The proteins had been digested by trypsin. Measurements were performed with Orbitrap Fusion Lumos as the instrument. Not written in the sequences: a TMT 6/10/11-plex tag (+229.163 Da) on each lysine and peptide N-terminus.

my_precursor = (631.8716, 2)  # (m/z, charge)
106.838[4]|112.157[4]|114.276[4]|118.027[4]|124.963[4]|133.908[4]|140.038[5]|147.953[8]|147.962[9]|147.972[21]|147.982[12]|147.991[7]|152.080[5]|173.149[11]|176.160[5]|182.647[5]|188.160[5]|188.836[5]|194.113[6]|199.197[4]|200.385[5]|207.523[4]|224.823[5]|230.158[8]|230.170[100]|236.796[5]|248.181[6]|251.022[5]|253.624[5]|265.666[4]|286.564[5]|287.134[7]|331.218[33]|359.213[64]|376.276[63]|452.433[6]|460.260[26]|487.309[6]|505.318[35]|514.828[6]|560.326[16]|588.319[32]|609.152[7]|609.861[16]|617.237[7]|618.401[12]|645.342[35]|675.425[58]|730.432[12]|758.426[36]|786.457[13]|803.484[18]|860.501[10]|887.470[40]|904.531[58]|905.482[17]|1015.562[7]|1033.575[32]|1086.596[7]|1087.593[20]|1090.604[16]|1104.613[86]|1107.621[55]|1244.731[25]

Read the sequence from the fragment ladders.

The precursor ion at m/z 631.8716 carries charge 2+, so its neutral mass is 1261.729 Da.

Starting from water plus a proton (19.018), the y series reads from the C-terminus:
y1 376.276: +357.258 = K(+229.16)
y2 505.318: +129.042 = E
y3 618.401: +113.083 = L/I
y4 675.425: +57.024 = G
y5 803.484: +128.059 = Q
y6 904.531: +101.047 = T
From the final y ion to the whole peptide (MH+): 358.20 = E with the terminal +229.16

Take a proton (1.007) as the start and read the b series from the N-terminus:
b1 359.213: +358.206 = E with the terminal +229.16
b2 460.260: +101.047 = T
b3 588.319: +128.059 = Q
b4 645.342: +57.023 = G
b5 758.426: +113.084 = L/I
b6 887.470: +129.044 = E
Last b ion to MH+ minus water: 357.26 = K(+229.16)

Assigned peptide ETQGIEK, theoretical mass 1261.728 Da. The mass differences alone cannot distinguish L from I.

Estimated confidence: high, 99%
Labelled peaks: 230.170 is whole tag, 287.134 is TQG internal, 331.218 is a1, 359.213 is b1, 376.276 is y1, 460.260 is b2, 487.309 is y2-H2O, 505.318 is y2, 560.326 is a3, 588.319 is b3, 618.401 is y3, 645.342 is b4, 675.425 is y4, 730.432 is a5, 758.426 is b5, 786.457 is y5-NH3, 803.484 is y5, 887.470 is b6, 904.531 is y6